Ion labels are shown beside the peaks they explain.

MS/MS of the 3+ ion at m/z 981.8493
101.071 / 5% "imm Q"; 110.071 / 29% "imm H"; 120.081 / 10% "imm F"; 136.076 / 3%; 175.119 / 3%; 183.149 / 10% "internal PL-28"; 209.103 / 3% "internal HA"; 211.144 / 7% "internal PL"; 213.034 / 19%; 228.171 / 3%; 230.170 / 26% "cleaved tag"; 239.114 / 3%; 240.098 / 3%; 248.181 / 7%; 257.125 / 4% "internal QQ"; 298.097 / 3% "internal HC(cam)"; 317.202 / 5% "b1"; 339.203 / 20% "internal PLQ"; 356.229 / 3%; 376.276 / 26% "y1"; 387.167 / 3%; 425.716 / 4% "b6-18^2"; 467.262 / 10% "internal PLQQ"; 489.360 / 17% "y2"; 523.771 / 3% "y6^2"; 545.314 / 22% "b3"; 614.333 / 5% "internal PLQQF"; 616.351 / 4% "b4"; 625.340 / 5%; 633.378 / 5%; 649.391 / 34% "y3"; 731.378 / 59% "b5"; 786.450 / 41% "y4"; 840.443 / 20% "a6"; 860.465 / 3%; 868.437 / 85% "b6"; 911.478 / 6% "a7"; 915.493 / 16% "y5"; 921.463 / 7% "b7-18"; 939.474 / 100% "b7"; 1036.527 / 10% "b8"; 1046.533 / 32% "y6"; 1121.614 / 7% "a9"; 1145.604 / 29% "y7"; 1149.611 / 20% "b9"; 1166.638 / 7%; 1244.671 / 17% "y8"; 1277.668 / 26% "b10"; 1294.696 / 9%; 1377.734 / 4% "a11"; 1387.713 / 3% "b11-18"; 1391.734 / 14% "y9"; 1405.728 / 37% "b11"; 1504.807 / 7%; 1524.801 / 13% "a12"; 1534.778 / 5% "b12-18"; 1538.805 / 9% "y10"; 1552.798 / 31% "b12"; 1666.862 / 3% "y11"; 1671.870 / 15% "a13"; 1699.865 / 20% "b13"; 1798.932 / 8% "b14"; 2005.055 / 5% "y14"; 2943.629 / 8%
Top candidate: (tmt)-SLDADHAPLQQFFVVMEHC(cam)LK(tmt) - 0.99
Molecular formula: C127[13C]8H209N31[15N]2O36S2
Intensity explained: 91%
Bonds covered: 19 of 20
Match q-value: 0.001
Taxon: Homo sapiens
Measured neutral mass: 2942.526 Da

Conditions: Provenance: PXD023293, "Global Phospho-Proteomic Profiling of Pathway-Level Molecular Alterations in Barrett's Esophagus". The biological source of the sample is Homo sapiens. Recorded for this sample: material: esophageal biopsy; multiplexed: Barrett's esophagus, paired adjacent normal and non-Barrett's control biopsies. Digestion: trypsin. Spectrometer: Q Exactive HF-X. Processing: isotope clusters collapsed and converted to charge 1; other peaks left as measured.